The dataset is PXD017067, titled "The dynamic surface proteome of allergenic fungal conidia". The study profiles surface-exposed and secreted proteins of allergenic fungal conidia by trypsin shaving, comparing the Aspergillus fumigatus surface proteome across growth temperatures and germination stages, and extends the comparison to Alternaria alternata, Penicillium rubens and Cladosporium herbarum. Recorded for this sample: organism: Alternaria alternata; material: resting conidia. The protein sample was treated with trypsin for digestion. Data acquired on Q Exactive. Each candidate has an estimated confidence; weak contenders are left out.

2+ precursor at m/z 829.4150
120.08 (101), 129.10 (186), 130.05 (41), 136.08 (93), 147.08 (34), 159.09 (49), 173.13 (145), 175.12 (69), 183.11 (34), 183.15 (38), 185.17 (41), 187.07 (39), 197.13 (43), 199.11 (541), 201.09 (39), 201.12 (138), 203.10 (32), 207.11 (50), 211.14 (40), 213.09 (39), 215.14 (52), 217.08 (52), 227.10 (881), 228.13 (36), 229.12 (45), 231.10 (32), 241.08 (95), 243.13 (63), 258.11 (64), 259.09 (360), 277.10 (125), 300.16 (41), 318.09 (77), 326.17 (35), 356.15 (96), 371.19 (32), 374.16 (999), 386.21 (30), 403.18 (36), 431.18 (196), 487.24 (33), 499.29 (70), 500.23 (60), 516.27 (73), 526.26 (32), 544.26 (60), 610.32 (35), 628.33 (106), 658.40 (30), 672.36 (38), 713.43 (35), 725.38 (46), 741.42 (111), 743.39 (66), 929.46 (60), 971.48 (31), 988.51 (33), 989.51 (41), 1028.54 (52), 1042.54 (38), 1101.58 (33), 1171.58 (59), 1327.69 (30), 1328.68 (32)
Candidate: ISDDIKAGEIEIPEE
Certainty: 0.99
Error: +3.6 ppm; Bond coverage: 10 of 14; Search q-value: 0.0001; Termini: one end was not made by the enzyme
Assignments: 277.10 is y(2); 374.16 is y(3); 487.24 is y(4); 201.12 is b(2); 431.18 is b(4); 544.26 is b(5); 672.36 is b(6); 743.39 is b(7); 929.46 is b(9); 1042.54 is b(10); 1171.58 is b(11); 130.05 is y(1)-H2O; 259.09 is y(2)-H2O; 356.15 is y(3)-H2O; 183.11 is b(2)-H2O; 526.26 is b(5)-H2O; 725.38 is b(7)-H2O; 173.13 is a(2); 403.18 is a(4); 516.27 is a(5); 183.15 is int. IP-CO; 187.07 is int. GE; 199.11 is int. PE-CO; 211.14 is int. IP; 215.14 is int. EI-CO; 227.10 is int. PE; 229.12 is int. DI; 243.13 is int. EI; 258.11 is int. AGE; 300.16 is int. GEI; 318.09 is int. SDD; 371.19 is int. AGEI; 386.21 is int. KAGE